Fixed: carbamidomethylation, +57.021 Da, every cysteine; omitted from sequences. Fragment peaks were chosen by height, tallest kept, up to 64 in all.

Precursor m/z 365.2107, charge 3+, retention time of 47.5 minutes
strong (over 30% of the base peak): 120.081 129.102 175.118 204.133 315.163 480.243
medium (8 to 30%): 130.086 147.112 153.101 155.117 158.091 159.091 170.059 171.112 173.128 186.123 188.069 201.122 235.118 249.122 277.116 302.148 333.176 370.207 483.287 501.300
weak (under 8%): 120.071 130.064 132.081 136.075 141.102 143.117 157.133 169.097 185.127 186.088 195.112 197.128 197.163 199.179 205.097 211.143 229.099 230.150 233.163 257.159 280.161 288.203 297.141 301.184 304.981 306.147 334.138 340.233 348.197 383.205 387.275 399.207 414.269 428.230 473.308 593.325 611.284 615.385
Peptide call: KTAISLFEGK, 0.99
PTMs: none
Explained intensity: 63%
Bond coverage: 8 of 9
Protein match: Actin-related protein 8 (Actr8, Q8R2S9)
Species: Mus musculus
Neutral mass: 1092.610 Da
Stretches of unproven order: K1-T2
Identified fragments: 120.081 [Imm-F], 129.102 [y1-H2O], 130.086 [y1-NH3], 147.112 [y1], 157.133 [internal-AI-CO], 173.128 [internal-IS-CO], 185.127 [internal-AI], 186.123 [y2-H2O], 201.122 [internal-IS], 204.133 [y2], 230.150 [b2], 249.122 [internal-FE-CO], 277.116 [internal-FE], 301.184 [b3], 315.163 [y3-H2O], 333.176 [y3], 334.138 [internal-FEG], 414.269 [b4], 473.308 [a5], 480.243 [y4], 483.287 [b5-H2O], 501.300 [b5], 593.325 [y5]

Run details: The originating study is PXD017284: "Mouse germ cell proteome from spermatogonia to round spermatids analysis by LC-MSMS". The material is from Mus musculus. Recorded for this sample: material: male germ cells; fraction: fraction 4. Protease for the digest: trypsin. Mass spectrometer Q Exactive HF, fragmentation HCD.